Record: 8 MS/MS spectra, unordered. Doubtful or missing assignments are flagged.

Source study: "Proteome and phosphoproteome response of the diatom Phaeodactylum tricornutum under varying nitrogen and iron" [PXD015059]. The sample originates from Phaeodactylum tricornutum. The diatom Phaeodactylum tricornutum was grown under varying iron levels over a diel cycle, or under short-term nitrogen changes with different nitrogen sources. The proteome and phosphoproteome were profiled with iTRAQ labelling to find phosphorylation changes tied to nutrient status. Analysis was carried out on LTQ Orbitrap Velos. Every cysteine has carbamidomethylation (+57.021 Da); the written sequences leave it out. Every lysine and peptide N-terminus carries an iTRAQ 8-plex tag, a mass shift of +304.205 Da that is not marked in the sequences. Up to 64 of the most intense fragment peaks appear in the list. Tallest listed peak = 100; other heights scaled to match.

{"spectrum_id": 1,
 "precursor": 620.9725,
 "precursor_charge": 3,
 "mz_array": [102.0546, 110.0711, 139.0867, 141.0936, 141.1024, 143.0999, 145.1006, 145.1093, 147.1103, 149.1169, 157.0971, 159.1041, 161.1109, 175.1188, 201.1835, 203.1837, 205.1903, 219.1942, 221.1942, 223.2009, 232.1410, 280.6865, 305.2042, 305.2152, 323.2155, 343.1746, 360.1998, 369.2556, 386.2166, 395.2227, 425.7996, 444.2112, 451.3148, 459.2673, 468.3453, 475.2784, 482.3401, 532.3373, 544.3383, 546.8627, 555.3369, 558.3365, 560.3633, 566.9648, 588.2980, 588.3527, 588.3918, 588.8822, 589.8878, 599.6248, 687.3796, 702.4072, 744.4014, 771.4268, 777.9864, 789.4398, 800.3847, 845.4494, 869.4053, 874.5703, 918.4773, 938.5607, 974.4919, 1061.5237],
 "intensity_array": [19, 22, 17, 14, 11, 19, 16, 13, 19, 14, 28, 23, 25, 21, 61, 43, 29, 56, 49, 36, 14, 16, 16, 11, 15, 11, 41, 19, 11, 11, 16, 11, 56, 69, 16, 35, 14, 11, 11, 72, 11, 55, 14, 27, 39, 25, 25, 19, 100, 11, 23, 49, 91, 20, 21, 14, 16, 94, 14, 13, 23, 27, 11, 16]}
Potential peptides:
1. ST(+79.97)INSETGEVVQGR (60%)
2. S(+79.97)TINSETGEVVQGR (40%)
Too few site-determining ions to place the modification firmly.
Labelled peaks under the best match: 845.4494 y8; 744.4014 y7; 459.2673 y4; 558.3365 y5; 702.4072 b4-H3PO4; 360.1998 y3; 475.2784 b2-H3PO4; 687.3796 y6; 918.4773 b6-H3PO4; 175.1188 y1; 102.0546 immonium E; 1061.5237 y10; 800.3847 b4; 232.1410 y2; 869.4053 b5-H2O; 789.4398 b5-H3PO4; 444.2112 int. INSE; 305.2152 tag ion; 343.1746 y3-NH3; 974.4919 y9

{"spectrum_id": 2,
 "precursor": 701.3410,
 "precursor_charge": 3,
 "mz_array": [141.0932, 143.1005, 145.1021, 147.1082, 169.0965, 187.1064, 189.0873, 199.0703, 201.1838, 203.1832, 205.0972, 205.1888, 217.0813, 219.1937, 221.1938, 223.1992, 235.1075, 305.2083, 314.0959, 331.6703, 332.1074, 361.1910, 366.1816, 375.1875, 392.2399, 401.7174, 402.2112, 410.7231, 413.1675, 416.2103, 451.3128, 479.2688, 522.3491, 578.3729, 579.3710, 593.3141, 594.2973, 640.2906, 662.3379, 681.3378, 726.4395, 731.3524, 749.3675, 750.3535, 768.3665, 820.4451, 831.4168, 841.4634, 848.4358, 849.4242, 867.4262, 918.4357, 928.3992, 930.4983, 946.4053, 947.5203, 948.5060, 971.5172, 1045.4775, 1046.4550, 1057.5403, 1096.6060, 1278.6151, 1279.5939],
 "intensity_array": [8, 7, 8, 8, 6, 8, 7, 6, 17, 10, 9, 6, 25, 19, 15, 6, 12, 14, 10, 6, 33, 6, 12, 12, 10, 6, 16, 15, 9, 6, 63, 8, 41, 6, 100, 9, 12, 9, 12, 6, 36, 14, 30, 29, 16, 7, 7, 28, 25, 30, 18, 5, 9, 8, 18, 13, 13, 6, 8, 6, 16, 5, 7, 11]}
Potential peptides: none found

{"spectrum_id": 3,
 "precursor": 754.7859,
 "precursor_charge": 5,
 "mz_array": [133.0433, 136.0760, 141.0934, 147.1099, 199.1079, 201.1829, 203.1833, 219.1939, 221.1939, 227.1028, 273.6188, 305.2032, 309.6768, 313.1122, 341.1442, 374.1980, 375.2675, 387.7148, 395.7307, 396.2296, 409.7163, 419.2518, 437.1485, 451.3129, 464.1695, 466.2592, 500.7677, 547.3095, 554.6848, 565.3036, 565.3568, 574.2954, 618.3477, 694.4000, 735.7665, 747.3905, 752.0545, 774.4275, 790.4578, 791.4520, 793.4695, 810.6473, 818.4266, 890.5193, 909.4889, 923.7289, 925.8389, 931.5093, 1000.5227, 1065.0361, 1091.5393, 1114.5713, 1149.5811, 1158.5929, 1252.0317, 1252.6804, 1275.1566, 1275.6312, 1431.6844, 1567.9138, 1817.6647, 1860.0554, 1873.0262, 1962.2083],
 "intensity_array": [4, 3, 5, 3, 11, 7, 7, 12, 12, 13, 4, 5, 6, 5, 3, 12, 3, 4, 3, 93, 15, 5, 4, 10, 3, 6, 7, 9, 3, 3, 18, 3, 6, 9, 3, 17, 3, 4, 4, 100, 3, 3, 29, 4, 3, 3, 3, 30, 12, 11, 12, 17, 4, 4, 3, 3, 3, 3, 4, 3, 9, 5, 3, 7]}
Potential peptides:
1. NQAEALCFEAEKEVSSFNDTVPENK with an M+1 precursor (80%)
2. NQAEALCFEAEKEVSSFN(+0.98)DTVPENK (20%)
The extra dalton could be deamidation or an isotope peak.
Labelled peaks under the best match: 791.4520 y4; 396.2296 y4++; 931.5093 b6; 818.4266 b5; 565.3568 y2; 747.3905 b4; 1114.5713 b14++; 227.1028 int. PE; 1091.5393 b7; 1000.5227 b12++; 1065.0361 b13++; 199.1079 int. PE-CO; 451.3129 y1; 547.3095 b2; 694.4000 y3; 618.3477 b3; 419.2518 b1; 890.5193 y5; 1149.5811 b15-NH3++; 437.1485 int. CFE; 133.0433 immonium C(cam); 774.4275 y4-NH3; 790.4578 int. EKEV; 1431.6844 b20-NH3++; 387.7148 y4-NH3++; 464.1695 int. SFND; 341.1442 int. PEN

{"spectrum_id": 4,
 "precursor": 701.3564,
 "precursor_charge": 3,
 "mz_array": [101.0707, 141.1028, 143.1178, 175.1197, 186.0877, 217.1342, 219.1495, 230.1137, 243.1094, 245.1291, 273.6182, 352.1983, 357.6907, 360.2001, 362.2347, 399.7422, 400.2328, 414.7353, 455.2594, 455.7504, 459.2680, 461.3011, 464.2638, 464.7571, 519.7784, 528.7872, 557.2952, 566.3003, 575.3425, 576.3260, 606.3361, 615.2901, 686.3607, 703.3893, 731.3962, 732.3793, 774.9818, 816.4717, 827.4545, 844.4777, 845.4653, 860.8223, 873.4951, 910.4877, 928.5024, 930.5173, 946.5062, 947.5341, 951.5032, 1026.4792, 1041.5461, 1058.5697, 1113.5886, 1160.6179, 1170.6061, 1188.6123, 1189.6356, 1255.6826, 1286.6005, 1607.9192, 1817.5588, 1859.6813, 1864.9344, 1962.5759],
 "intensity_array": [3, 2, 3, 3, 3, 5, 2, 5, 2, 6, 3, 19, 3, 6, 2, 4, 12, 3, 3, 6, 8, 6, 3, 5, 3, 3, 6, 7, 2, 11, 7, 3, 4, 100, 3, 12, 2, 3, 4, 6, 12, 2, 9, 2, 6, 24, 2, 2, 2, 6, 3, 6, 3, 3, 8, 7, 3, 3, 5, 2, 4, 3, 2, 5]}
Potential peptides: unassigned

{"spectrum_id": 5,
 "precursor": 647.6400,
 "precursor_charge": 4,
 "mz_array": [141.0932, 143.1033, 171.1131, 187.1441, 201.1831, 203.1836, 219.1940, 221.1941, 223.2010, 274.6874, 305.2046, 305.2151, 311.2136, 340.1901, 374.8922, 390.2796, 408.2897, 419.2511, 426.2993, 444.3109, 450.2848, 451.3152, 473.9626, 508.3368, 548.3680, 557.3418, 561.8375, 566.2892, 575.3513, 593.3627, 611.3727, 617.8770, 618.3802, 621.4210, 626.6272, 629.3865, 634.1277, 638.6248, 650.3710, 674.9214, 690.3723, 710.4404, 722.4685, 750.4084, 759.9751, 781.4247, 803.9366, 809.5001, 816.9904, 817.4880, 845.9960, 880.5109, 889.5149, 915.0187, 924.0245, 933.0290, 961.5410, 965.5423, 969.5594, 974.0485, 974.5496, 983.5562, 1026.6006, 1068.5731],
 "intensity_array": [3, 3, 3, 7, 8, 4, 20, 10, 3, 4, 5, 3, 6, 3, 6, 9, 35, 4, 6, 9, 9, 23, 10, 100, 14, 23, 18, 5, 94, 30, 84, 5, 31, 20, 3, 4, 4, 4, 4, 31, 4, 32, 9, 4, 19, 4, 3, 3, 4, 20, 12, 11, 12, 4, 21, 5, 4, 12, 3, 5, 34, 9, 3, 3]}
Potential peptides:
1. NVGDKIIAVDGSSTIGK with an M+1 precursor (99%)
Chemical formula: C92[13C]21H196N29[15N]3O35
Residues the ladder does not order: V2-D4
Labelled peaks: 508.3368 y2; 974.5496 b14-H2O++; 710.4404 b8++; 618.3802 b6++; 674.9214 b7++; 451.3152 y1; 924.0245 b13-H2O++; 621.4210 y3; 817.4880 b10++; 759.9751 b9++; 561.8375 b5++; 889.5149 b12++; 845.9960 b11++; 880.5109 b12-H2O++; 722.4685 y4; 983.5562 b14++; 311.2136 y3++; 933.0290 b13++; 419.2511 b1; 690.3723 b4; 809.5001 y5; 305.2151 tag ion; 1068.5731 y8; 171.1131 int. AV

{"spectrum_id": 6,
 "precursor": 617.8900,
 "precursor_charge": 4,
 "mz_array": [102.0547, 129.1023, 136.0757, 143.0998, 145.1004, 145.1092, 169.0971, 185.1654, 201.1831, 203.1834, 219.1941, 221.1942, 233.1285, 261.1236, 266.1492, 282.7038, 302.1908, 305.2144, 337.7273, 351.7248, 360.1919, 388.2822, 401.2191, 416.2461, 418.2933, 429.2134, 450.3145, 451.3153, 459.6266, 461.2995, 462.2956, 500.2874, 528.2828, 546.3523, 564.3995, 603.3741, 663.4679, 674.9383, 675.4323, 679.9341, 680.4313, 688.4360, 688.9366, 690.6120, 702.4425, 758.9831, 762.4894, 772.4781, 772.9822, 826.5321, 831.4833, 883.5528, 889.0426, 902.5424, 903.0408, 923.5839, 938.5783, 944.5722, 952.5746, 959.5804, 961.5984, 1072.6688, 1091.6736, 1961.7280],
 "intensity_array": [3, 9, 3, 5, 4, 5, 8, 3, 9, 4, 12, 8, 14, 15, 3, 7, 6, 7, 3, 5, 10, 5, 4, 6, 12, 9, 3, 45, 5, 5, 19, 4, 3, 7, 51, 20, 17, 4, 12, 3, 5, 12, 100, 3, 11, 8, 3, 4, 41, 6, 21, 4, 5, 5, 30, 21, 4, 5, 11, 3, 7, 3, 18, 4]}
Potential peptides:
1. LQGVELKPAPYVLK with an M+1 precursor (99%)
Chemical formula: C95[13C]21H195N26[15N]3O28
Residues the ladder does not order: P8-A9
Labelled peaks: 688.9366 b7++; 564.3995 y2; 451.3153 y1; 772.9822 b9++; 903.0408 b11++; 923.5839 y5; 831.4833 b5; 603.3741 b3; 462.2956 y5++; 1091.6736 y7; 663.4679 y3; 261.1236 int. PY; 233.1285 int. PY-CO; 675.4323 int. ELK; 418.2933 b1; 952.5746 b12++; 702.4425 b4; 360.1919 int. PYV; 429.2134 int. PAPY; 169.0971 int. PA; 546.3523 b2; 961.5984 y12++; 305.2144 tag ion; 282.7038 y2++; 826.5321 y4; 944.5722 b6; 680.4313 b7-H2O++ isotope; 772.4781 int. ELKP; 883.5528 y10++; 266.1492 int. PAP; 102.0547 immonium E; 528.2828 int. PAPYV; 762.4894 y8++; 136.0757 immonium Y; 679.9341 b7-H2O++

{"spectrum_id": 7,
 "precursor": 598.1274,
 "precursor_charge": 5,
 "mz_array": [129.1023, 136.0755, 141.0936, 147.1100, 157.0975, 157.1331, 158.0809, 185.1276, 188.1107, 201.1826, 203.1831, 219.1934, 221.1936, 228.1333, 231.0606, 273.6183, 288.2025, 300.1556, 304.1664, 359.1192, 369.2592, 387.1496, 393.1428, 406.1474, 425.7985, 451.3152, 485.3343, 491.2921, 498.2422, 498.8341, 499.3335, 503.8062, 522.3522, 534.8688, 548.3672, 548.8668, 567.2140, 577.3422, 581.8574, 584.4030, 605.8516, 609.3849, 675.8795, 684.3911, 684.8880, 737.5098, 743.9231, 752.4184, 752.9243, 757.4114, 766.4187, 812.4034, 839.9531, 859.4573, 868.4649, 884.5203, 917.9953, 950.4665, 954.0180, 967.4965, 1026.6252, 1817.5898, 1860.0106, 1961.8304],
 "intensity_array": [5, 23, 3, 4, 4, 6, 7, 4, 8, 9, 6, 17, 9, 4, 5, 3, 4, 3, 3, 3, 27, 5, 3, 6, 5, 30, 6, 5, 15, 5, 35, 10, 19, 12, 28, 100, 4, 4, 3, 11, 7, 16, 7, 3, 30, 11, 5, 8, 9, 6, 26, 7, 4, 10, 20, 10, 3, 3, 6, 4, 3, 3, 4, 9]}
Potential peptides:
1. KPGDFGTGYFGVALDDQSAK with an M+1 precursor (99%)
Chemical formula: C114[13C]21H209N32[15N]3O40
Residues the ladder does not order: P2-D4, T7-G8, A13-L14, D15-Q17
Labelled peaks: 684.8880 b8++; 451.3152 y1; 369.2592 b1++; 766.4187 b9++; 136.0755 immonium Y; 868.4649 b11++; 522.3522 y2; 609.3849 y3; 737.5098 b1; 503.8062 b4++; 859.4573 b11-H2O++; 605.8516 b6++; 675.8795 b8-H2O++; 757.4114 b9-H2O++; 228.1333 int. GVA; 967.4965 y6; 577.3422 b5++; 839.9531 b10++; 304.1664 int. FGV; 300.1556 int. ALD; 917.9953 b12++; 359.1192 int. DDQ; 950.4665 y6-NH3

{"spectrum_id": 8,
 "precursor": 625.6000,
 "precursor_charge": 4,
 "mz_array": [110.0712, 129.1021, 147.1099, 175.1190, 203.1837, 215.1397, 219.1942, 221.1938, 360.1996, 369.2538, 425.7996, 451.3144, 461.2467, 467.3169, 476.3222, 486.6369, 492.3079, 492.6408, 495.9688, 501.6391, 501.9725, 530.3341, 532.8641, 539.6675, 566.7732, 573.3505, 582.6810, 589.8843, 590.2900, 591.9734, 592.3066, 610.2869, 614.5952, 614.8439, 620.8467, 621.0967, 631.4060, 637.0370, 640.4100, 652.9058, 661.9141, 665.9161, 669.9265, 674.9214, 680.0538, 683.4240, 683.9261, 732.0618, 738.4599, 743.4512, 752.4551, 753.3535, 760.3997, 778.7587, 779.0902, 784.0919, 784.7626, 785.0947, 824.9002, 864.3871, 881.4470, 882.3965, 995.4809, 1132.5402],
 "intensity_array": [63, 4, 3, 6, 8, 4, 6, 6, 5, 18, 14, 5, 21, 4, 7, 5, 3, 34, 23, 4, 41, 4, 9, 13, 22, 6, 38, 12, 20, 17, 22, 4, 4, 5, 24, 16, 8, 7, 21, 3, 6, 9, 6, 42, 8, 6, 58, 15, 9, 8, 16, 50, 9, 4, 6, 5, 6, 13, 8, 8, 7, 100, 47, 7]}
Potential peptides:
1. KITINTSHIEYETANR with an M+1 precursor (99%)
Chemical formula: C95[13C]14H180N30[15N]2O34
Residues the ladder does not order: A14-N15
Labelled peaks: 882.3965 y7; 110.0712 immonium H; 683.9261 b7++; 753.3535 y6; 995.4809 y8; 674.9214 b7-H2O++; 501.9725 b8+++; 582.6810 b10+++; 620.8467 p-H2O++++; 566.7732 y9++; 461.2467 y4; 640.4100 b6++; 590.2900 y5; 369.2538 b1++; 752.4551 b8++; 621.0967 p-NH3++++; 425.7996 b2++; 539.6675 b9+++; 589.8843 b5++; 532.8641 b4++; 631.4060 b6-H2O++; 864.3871 y7-H2O; 680.0538 b12+++; 743.4512 b8-H2O++; 824.9002 y14++; 476.3222 b3++; 637.0370 b11+++; 1132.5402 y9; 881.4470 y15++; 175.1190 y1; 360.1996 y3; 610.2869 y10++; 467.3169 b3-H2O++; 215.1397 int. IT